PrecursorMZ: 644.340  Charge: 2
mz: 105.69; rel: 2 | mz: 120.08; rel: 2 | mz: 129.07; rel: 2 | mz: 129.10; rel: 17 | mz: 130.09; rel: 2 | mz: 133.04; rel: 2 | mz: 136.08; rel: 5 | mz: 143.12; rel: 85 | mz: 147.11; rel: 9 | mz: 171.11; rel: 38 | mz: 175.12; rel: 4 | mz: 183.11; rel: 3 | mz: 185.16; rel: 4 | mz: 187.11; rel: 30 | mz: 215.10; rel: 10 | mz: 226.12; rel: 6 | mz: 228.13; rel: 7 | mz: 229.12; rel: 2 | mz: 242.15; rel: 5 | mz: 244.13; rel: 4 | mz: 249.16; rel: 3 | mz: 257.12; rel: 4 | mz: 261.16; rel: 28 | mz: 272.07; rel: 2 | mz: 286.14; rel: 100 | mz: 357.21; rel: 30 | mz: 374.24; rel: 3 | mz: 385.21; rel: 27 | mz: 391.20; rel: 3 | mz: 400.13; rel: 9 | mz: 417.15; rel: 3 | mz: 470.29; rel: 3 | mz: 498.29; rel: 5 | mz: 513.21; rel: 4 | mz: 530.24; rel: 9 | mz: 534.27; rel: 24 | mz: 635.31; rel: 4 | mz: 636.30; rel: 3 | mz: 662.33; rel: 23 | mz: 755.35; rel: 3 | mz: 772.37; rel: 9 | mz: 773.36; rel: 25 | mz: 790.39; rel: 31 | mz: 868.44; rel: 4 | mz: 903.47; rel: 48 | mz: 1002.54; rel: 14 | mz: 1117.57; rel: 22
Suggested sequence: GIDVIQQC[+57.0215]INK
Confidence in the match: 0.99
Molecular formula: C54H94N16O18S | Explained intensity: 89% | Backbone bonds with an ion: 9 of 10 | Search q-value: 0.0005 | Source protein: MAM and LDL-receptor class A domain-containing protein 1 (MALRD1, A0A2B4S394) | Measured neutral mass: 1286.665 Da | Order not shown by the fragments: G1-I2
Peak assignments: 129.10 is y1-18, 130.09 is y1-17, 133.04 is immonium C(cam), 143.12 is a2, 147.11 is y1, 171.11 is b2, 187.11 is internal DV-28, 215.10 is internal DV, 228.13 is internal IN, 229.12 is internal ID, 242.15 is internal IQ, 244.13 is y2-17, 257.12 is internal QQ, 261.16 is y2, 286.14 is b3, 357.21 is y3-17, 374.24 is y3, 385.21 is b4, 417.15 is internal QQC[+57.0215], 470.29 is a5, 498.29 is b5, 530.24 is internal IQQC[+57.0215], 534.27 is y4, 662.33 is y5, 773.36 is y6-17, 790.39 is y6, 903.47 is y7, 1002.54 is y8, 1117.57 is y9

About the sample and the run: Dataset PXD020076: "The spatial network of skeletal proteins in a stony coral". The biological material was derived from Stylophora pistillata. The study maps spatial protein–protein interactions among the organic matrix proteins embedded in the skeleton of the stony coral Stylophora pistillata. Cleaned, powdered skeleton was chemically cross-linked with BS3, then decalcified in EDTA, giving EDTA-soluble and EDTA-insoluble protein fractions. Cross-linked peptides were identified by tandem mass spectrometry to build interaction networks. The sample: material: skeleton (cleaned skeletal powder); treatment: BS3 cross-linking; extract: EDTA-soluble skeletal organic matrix. The peptides result from digestion with trypsin. The measurements were made on Q Exactive HF.